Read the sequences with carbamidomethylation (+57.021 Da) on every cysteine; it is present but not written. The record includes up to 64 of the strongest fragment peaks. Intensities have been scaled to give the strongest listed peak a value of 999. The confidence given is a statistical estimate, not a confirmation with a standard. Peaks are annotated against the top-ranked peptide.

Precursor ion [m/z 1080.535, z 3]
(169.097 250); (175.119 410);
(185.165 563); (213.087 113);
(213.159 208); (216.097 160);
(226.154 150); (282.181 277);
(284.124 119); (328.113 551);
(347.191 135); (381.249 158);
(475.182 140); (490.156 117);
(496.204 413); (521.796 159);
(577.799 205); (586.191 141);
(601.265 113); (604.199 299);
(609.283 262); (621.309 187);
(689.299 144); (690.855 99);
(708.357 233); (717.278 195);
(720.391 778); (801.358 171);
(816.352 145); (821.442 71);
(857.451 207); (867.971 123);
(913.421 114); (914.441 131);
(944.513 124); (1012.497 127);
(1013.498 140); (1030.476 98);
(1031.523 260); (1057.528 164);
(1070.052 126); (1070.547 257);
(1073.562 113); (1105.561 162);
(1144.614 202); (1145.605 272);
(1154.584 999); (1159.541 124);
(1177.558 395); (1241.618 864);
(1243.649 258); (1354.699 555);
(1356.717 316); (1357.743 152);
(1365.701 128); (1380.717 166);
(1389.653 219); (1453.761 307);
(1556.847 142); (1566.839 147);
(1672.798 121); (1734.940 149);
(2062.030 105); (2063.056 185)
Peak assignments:
175.12,y1 +R
1154.58,b11
577.80,b11^2
1241.62,b12 +S
621.31,b12^2
1354.70,b13 +I
1566.84,b15 +IV
Shortlist:
  LGIDVGESVFHSIIVHCENNLPVQYEDR	about even
Measured neutral mass: 3238.583 Da

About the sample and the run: The study's record names Alteromonas macleodii and Ruegeria pomeroyi DSS-3. Recorded for this sample: strain: DSS-3; material: cells; medium: glucose + acetate. The peptides result from digestion with trypsin. MS/MS acquired on Orbitrap Fusion.